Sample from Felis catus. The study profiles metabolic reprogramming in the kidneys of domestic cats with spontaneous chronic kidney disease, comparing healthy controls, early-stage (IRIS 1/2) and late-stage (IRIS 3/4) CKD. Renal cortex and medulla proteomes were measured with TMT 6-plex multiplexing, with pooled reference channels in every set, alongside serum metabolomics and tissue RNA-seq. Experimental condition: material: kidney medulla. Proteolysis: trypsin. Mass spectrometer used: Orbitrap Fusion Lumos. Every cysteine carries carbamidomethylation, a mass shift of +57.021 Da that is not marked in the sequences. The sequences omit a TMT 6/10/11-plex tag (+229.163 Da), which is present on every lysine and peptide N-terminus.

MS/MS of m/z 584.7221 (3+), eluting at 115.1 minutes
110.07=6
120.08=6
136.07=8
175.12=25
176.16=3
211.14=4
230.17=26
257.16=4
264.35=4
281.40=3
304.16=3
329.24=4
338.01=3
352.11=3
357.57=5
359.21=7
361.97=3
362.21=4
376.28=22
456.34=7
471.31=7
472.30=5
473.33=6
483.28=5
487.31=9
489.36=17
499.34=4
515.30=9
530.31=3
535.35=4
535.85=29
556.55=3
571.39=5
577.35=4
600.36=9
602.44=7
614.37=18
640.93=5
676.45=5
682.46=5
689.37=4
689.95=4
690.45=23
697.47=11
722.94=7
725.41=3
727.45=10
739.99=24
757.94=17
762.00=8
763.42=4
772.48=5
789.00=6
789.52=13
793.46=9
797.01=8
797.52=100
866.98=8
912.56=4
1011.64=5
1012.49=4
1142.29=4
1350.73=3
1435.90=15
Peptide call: ELQLKVPLVVR
Est. probability: 0.99
Mods: only the fixed ones | Precursor mass error: +0.3 ppm | Intensity explained: 31% | Bonds covered: 7 of 10 | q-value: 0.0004 | Source protein: Succinate--CoA ligase [ADP-forming] subunit beta, mitochondrial (SUCLG2, A0ABI7W6B3) | Precursor neutral mass: 1751.144 Da
Peak identities: b5²⁺ at 535.85 | cleaved tag at 230.17 | y1 at 175.12 | b9²⁺ at 739.99 | b8²⁺ at 690.45 | b10²⁺ at 789.52 | y10²⁺ at 697.47 | b3 at 600.36 | b1 at 359.21 | y9²⁺ at 640.93 | b2 at 472.30 | y6 at 682.46 | y2-NH3 at 257.16